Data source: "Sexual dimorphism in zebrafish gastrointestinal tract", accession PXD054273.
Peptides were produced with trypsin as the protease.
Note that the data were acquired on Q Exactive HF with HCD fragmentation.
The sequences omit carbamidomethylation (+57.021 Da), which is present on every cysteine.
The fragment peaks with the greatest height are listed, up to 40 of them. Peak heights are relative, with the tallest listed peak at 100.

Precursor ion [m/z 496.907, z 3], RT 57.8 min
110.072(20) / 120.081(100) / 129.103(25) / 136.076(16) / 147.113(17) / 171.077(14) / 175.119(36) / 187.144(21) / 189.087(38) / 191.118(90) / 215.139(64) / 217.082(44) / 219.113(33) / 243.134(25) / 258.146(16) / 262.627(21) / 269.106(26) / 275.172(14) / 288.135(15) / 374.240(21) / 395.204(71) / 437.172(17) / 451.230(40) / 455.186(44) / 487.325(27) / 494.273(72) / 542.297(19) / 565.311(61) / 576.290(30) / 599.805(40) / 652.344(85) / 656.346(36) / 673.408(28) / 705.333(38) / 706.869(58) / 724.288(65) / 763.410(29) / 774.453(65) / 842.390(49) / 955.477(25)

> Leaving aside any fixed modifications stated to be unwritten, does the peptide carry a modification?
No, none.

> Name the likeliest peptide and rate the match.
#1 HMWPGDLSAVYGR (0.99)

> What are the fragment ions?
ion	m/z
y6	652.34
y4	494.27
y3	395.20
b6	724.29
y5	565.31
b3	455.19
y1	175.12
b2	269.11
imm. H	110.07
b3-H2O	437.17
imm. Y	136.08
int(SAV)	258.15
Probable second peptide in the scan: LESELTIDKLHEWTNR, 4+, precursor 496.76. Ions: b2 243.13, y4 576.29, y5 705.33, y6 842.39, y7 955.48